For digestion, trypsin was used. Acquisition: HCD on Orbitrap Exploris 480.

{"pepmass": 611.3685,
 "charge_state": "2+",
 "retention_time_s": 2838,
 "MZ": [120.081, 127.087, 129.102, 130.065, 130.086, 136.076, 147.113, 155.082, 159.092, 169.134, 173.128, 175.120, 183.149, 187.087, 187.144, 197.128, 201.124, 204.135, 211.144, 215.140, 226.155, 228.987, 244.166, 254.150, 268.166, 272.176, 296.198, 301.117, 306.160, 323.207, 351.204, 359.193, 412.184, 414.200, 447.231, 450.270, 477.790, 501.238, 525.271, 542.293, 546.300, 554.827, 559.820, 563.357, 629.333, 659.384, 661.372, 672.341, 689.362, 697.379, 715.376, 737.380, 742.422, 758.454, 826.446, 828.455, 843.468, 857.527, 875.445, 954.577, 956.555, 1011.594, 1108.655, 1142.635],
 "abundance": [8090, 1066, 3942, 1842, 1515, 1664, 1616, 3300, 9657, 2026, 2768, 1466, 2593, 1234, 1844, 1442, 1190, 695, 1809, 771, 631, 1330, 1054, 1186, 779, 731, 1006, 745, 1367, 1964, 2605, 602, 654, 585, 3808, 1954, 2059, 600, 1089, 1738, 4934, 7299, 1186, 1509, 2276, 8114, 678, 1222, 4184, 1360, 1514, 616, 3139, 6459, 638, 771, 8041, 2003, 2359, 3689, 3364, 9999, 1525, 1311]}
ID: LPGPVVLVGSQR
Assignment confidence: 99%
Modified residues: none
Molecular formula: C55H96N16O15
Calculated mass: 1220.7241 Da
Precursor error: -1.4 ppm
Share of listed intensity explained: 42%
Order not shown by the fragments: G9-Q11
Peak identities: 1011.594 is y10, 659.384 is y6, 554.827 is y11^2, 758.454 is y7, 546.300 is y5, 447.231 is y4, 954.577 is y9, 351.204 is internal PGPV, 183.149 is a2, 477.790 is y9^2, 857.527 is y8, 450.270 is internal PGPVV, 211.144 is b2, 1108.655 is y11, 563.357 is b6, 175.120 is y1, 254.150 is internal GPV, 296.198 is internal PVV, 268.166 is b3
Likely also present: KEGNLFWITLNRPDK (3+, m/z 611.00): 147.113 is y1, 359.193 is y3, 542.293 is b5, 629.333 is y5, 689.362 is b6, 742.422 is y6, 843.468 is y7, 875.445 is b7, 956.555 is y8, 1142.635 is y9